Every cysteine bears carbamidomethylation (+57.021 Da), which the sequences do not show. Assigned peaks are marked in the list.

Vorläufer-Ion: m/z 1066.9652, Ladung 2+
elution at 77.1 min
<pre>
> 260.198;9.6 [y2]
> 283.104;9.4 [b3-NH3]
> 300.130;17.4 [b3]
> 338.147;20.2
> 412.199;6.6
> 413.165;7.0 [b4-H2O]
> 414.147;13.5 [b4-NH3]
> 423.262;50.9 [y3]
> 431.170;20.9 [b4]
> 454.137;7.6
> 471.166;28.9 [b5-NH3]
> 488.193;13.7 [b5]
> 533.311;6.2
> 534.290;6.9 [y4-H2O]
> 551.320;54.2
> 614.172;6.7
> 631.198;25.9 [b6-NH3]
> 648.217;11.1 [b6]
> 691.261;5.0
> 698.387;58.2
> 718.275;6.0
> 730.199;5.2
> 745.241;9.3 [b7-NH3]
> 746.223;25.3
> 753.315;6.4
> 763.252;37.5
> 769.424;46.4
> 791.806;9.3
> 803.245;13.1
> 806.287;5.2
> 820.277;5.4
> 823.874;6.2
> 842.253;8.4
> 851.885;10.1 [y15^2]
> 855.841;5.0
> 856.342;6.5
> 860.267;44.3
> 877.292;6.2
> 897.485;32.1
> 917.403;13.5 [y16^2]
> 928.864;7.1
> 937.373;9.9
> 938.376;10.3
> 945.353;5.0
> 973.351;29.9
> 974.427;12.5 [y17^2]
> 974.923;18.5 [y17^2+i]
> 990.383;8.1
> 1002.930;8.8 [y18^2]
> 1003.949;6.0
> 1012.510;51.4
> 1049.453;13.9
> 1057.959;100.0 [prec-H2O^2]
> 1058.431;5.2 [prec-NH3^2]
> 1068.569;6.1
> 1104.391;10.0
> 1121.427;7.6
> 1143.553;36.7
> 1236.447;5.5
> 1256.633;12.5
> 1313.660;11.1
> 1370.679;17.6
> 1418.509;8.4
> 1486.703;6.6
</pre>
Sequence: QGNMGCNGGLMDQAFEYIK - 0.90
Chemical formula: C89H137N25O30S3 | Monoisotopic mass: 2131.9125 Da | Precursor mass error: +1.6 ppm | Explained intensity: 36% | Backbone bonds with an ion: 8 of 18 | Precursor neutral mass: 2131.916 Da | Stretches of unproven order: N7-E16, I18-K19

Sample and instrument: The material is from Adineta vaga. Sample conditions: material: whole animal soluble protein extract. Protein cleavage by trypsin. Note that the instrument was timsTOF Pro.